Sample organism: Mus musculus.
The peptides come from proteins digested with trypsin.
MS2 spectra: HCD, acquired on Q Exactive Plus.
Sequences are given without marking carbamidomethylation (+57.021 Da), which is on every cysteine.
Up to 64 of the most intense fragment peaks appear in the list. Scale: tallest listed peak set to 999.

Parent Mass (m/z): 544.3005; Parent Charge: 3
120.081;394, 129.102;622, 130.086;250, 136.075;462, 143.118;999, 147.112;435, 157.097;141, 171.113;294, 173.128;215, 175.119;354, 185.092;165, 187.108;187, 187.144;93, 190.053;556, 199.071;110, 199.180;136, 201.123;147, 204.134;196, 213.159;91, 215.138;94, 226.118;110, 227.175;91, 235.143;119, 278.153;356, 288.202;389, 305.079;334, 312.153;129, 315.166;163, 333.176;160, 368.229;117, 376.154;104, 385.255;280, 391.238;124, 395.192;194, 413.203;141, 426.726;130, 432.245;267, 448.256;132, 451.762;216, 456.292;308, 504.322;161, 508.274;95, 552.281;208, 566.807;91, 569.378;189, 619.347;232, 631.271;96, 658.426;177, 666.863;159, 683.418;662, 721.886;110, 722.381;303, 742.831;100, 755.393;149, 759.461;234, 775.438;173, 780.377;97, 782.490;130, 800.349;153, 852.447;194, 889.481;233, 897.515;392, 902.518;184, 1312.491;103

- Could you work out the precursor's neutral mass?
  1629.880 Da. Working: subtract the proton mass 1.00728 from the m/z, then multiply by 3.

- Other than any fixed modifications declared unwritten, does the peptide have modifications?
  No, none.

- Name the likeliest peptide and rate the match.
  AVQSLDKNGVDLLMK
Confidence in the match: very high, 99%

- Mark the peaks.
  - 129.102: y1-H2O
- 130.086: y1-NH3
- 143.118: a2
- 147.112: y1
- 171.113: b2
- 278.153: y2
- 315.166: int. VQS
- 391.238: y3
- 504.322: y4
- 566.807: y10²⁺
- 619.347: y5
- 666.863: y12²⁺
- 721.886: y13-H2O²⁺
- 722.381: y13-NH3²⁺
- 775.438: y7
- 889.481: y8

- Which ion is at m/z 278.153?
  At m/z 278.153: y2, corresponding to the last 2 residues (MK), charge 1+.

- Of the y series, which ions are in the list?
  y1, y2, y3, y4, y5, y7, y8, y10 and y12.

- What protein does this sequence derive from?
  Actin-related protein 2/3 complex subunit 5 (Arpc5, Q9CPW4), residues 94 to 108.

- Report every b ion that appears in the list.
  b2.